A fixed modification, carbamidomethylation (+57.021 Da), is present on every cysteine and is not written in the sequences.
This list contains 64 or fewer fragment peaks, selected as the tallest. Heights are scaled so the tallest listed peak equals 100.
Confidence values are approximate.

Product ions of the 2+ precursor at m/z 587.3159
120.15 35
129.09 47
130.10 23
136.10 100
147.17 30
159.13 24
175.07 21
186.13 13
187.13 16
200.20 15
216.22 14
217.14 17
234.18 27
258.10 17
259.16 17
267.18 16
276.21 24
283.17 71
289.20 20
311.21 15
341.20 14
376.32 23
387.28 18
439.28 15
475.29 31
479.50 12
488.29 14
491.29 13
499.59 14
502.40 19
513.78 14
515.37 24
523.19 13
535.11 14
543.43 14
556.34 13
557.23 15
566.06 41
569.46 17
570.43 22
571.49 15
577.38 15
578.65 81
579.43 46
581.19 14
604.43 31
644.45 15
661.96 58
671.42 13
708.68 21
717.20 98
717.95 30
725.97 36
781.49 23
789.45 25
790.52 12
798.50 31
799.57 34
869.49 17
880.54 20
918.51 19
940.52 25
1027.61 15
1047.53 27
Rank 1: (carb)-RLQELDAASK (confidence 65%); alternatively something unlisted (confidence 35%)
Neutral mass: 1172.617 Da
Peaks accounted for: y(1)-H2O+ (129.09); y(1)+ (147.17); b(1)+ (200.20); y(2)-H2O+ (216.22); y(2)-NH3+ (217.14); y(2)+ (234.18); y(4)+ (376.32); y(5)+ (491.29); b(4)+ (570.43); parent-H2O++ (578.65); y(6)+ (604.43); b(6)-NH3+ (781.49); b(6)+ (798.50); b(7)+ (869.49); b(8)+ (940.52); b(9)+ (1027.61)

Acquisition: organism=Mus musculus. For digestion, trypsin was used. The fragmentation method was HCD, and the measurements were made on Orbitrap Fusion ETD. Fragment m/z values are accurate only to about 0.5.